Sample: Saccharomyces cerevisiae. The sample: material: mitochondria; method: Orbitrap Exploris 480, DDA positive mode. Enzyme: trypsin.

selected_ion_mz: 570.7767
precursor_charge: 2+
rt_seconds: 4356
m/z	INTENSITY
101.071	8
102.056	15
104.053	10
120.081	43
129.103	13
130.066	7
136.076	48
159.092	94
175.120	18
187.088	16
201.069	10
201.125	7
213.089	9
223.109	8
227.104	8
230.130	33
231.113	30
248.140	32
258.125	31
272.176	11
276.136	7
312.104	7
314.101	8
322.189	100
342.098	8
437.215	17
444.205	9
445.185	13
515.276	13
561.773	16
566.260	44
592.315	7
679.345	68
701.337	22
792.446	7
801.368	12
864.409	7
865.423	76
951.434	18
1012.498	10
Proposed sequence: QFWLEDFR
Est. probability: 99%
Theoretical neutral mass: 1139.5400 Da; Precursor mass error: -1.0 ppm; Share of listed intensity explained: 67%; Cleavages seen: 7 of 7; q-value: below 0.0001; Source protein: Heme-binding protein HMX1 (HMX1, P32339); Precursor neutral mass: 1139.539 Da
Explained peaks:
- y1, 175.120
- y2, 322.189
- y3, 437.215
- y4, 566.260
- y5, 679.345
- y6, 865.423
- y7, 1012.498
- b2, 276.136
- b2-H2O, 258.125
- b3-H2O, 444.205
- b3-NH3, 445.185
- b6-H2O, 801.368
- a1, 101.071
- a2, 248.140
- p-H2O^2+, 561.773
- imm(E), 102.056
- imm(F), 120.081
- imm(W), 159.092